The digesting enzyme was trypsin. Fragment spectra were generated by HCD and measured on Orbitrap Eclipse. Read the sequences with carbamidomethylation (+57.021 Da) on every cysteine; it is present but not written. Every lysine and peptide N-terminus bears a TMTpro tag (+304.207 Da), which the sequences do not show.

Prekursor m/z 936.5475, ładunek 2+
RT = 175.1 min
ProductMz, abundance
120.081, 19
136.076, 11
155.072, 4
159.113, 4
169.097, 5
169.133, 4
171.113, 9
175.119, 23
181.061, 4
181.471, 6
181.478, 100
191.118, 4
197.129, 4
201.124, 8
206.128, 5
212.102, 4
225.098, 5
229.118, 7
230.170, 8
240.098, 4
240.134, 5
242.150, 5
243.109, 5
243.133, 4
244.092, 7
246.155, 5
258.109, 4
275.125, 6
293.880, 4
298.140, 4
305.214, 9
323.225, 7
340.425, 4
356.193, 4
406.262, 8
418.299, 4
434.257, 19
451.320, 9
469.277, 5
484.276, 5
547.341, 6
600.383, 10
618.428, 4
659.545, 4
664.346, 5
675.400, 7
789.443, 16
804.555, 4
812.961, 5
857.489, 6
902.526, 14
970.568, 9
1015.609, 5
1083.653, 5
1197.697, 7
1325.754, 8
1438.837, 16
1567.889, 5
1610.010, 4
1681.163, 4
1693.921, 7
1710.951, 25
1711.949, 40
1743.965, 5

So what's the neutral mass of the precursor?
Take the m/z, subtract 1.00728, multiply what remains by 2, and you get 1871.080 Da.

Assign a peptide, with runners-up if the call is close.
{"ELQNLIQELLQAR": 0.99}

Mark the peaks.
175.119 is y1; 434.257 is b1; 789.443 is b4; 1438.837 is y12; 902.526 is b5; 600.383 is y5; 305.214 is whole tag; 970.568 is y8; 406.262 is a1; 1325.754 is y11; 675.400 is b3; 1197.697 is y10; 547.341 is b2; 857.489 is y7; 1015.609 is b6; 469.277 is internal-LQNL; 1083.653 is y9; 246.155 is y2; 484.276 is internal-LIQE; 356.193 is internal-LQN

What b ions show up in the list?
b1, b2, b3, b4, b5 and b6.